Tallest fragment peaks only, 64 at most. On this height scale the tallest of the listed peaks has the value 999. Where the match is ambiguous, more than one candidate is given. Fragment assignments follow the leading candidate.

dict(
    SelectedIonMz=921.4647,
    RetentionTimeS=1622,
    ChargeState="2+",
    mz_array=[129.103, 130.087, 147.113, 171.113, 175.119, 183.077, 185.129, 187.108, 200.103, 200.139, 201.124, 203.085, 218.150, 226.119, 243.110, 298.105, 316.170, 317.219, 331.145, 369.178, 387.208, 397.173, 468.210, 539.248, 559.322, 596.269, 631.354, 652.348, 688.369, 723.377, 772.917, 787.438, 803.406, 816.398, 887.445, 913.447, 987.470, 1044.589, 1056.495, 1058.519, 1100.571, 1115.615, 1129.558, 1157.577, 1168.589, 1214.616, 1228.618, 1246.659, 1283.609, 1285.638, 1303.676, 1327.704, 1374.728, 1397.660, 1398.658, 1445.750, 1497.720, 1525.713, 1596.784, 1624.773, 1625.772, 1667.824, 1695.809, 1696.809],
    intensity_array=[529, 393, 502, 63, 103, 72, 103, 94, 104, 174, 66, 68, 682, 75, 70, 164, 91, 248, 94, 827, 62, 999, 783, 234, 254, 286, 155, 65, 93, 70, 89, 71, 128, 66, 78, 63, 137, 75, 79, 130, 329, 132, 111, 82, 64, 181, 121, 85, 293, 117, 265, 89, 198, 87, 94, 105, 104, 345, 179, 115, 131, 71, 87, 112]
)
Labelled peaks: y(1) at 147.11, y(2) at 218.15, y(3) at 317.22, y(6) at 559.32, y(8) at 787.44, y(10) at 1044.59, y(11) at 1115.62, y(12) at 1246.66, y(13) at 1303.68, y(13)++ at 652.35, y(14) at 1374.73, y(15) at 1445.75, y(15)++ at 723.38, y(16)++ at 772.92, b(2) at 183.08, b(3) at 298.11, b(4) at 397.17, b(5) at 468.21, b(6) at 539.25, b(7) at 596.27, b(12) at 1168.59, b(13) at 1283.61, b(15) at 1397.66, b(16) at 1525.71, b(17) at 1624.77, b(18) at 1695.81, y(1)-H2O at 129.10, y(1)-NH3 at 130.09, y(2)-H2O at 200.14, y(2)-NH3 at 201.12, a(4) at 369.18, a(16) at 1497.72, a(17) at 1596.78, a(18) at 1667.82, int(VA) at 171.11, int(AAG) at 200.10, int(MA) at 203.09, int(GGQ) at 243.11, int(AAGM) at 331.15, b(15) 13C at 1398.66, b(17) 13C at 1625.77, b(18) 13C at 1696.81
Best hit: [-17.0265]-QADVAAGMATRLDGGQVAK
Estimated probability: 0.99
Theoretical neutral mass: 1840.9101 Da; Precursor mass error: +2.6 ppm; Bond coverage: 15 of 18; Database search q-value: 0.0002; Organism: Nitrospira moscoviensis; Precursor neutral mass: 1840.915 Da

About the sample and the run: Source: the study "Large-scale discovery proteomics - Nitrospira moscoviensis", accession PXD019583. The biological source of the sample is Nitrospira moscoviensis. Recorded for this sample: strain: M-1; genome: NZ_CP011801.1; material: cells; medium: NOB mineral salts medium with nitrite; setting: membrane bioreactor, steady state; extract: membrane protein fraction (DDM solubilised). Digested with trypsin. Acquired on Q Exactive.